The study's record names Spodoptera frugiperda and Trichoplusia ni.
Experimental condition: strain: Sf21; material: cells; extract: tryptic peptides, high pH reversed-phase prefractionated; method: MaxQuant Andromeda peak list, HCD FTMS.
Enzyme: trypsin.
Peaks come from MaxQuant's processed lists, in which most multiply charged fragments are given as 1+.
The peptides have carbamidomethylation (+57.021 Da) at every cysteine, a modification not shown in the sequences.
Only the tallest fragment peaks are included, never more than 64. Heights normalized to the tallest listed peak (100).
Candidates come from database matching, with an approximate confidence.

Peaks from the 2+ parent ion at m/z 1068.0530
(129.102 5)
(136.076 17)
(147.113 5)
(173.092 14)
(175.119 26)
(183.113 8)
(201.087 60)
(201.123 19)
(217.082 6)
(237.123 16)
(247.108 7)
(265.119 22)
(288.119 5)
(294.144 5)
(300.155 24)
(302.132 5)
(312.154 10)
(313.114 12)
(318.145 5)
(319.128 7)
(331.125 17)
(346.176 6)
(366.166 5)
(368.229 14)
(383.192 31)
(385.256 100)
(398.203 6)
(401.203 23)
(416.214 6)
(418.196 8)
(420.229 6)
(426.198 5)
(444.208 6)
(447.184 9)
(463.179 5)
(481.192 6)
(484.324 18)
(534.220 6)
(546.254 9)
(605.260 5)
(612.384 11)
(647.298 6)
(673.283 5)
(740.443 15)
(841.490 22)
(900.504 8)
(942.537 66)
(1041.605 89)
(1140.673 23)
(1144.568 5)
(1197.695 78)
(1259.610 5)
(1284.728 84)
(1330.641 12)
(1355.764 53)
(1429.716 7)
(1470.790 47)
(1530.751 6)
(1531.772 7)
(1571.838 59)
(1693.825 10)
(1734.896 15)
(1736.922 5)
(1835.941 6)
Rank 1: AEVTYTDASGVVTTQQVPIR
Conf.: almost certain
PTMs: none | Molecular formula: C92H151N25O33 | Neutral mass: 2134.091 Da | Stretches of unproven order: A1-E2, P18-I19
Fragment matches: 385.256 [y3+], 1041.605 [y9+], 1284.728 [y12+], 1197.695 [y11+], 942.537 [y8+], 201.087 [b2+], 1571.838 [y15+], 1355.764 [y13+], 1470.790 [y14+], 383.192 [b4-H2O+], 175.119 [y1+], 300.155 [b3+], 401.203 [b4+], 1140.673 [y10+], 841.490 [y7+], 265.119 [internal TY], 201.123 [internal VT], 484.324 [y4+], 136.076 [imm Y], 331.125 [internal DASG], 237.123 [internal TY-CO], 740.443 [y6+], 1734.896 [y16+], 173.092 [a2+], 368.229 [y3-NH3+], 612.384 [y5+], 546.254 [b5-H2O+], 183.113 [internal VT-H2O], 247.108 [internal TY-H2O], 481.192 [internal TYTD], 217.082 [internal TD], 1835.941 [y17+], 647.298 [b6-H2O+], 288.119 [internal TDA], 366.166 [internal TYT]